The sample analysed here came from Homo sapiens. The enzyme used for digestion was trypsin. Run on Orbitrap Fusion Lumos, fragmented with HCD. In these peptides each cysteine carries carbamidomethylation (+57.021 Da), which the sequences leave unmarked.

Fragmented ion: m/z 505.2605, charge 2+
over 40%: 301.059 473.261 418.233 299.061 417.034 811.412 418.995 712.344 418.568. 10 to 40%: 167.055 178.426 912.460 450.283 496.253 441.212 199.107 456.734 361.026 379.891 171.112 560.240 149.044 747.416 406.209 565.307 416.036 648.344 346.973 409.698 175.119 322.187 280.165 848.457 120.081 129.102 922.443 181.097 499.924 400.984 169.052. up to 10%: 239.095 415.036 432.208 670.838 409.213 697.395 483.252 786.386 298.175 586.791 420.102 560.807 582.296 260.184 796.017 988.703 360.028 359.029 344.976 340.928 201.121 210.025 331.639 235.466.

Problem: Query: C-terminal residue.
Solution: K = lysine.

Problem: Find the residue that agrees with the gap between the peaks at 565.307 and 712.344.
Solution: The spacing of 147.037 matches methionine (M) with oxidation, whose residue mass is 147.035.

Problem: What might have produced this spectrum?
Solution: {"PTVM[Oxidation]DFRK": "near certain, 99%"}

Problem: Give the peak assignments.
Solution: 450.283 -> y3, 565.307 -> y4, 712.344 -> y5, 811.412 -> y6, 406.209 -> y6²⁺, 912.460 -> y7, 456.734 -> y7²⁺, 199.107 -> b2, 298.175 -> b3, 560.240 -> b5, 432.208 -> b7²⁺, 129.102 -> y1-H2O, 648.344 -> y5-CH4SO, 747.416 -> y6-CH4SO, 848.457 -> y7-CH4SO, 181.097 -> b2-H2O, 280.165 -> b3-H2O, 171.112 -> a2, 473.261 -> prec-CH4SO²⁺, 496.253 -> prec-H2O²⁺, 120.081 -> imm(F)